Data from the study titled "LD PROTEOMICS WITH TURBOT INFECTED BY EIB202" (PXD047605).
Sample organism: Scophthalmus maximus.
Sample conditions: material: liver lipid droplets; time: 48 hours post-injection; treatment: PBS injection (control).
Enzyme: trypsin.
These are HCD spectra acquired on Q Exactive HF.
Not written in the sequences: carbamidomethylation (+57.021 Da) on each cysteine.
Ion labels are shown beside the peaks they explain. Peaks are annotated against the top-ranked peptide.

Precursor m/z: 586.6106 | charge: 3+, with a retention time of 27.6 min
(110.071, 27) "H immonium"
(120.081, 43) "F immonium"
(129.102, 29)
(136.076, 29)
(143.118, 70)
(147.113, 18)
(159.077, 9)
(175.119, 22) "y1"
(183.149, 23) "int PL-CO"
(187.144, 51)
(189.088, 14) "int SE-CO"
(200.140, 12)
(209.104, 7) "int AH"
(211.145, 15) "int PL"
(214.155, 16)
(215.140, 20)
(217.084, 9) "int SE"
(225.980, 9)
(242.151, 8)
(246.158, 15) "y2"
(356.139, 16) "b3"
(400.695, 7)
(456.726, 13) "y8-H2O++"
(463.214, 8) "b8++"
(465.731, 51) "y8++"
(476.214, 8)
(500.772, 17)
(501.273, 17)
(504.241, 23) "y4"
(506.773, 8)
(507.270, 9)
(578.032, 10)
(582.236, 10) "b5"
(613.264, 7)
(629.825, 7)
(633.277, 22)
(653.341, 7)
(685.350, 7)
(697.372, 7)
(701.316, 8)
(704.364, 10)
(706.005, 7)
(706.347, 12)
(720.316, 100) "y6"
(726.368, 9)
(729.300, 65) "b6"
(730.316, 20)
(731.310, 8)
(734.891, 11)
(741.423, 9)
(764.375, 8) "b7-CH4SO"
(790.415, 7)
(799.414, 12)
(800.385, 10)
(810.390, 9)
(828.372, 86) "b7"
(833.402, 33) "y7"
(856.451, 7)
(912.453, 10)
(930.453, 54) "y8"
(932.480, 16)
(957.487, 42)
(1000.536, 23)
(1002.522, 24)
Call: M[Oxidation]AHPEFVPLSEEEAR (98%)
Molecular formula: C76H116N20O26S; Calculated monoisotopic mass: 1756.8090 Da; Explained intensity: 49%; Bonds covered: 9 of 14; Precursor neutral mass: 1756.810 Da; Residues whose order the peaks leave open: M1-H3, P4-E5, S10-E11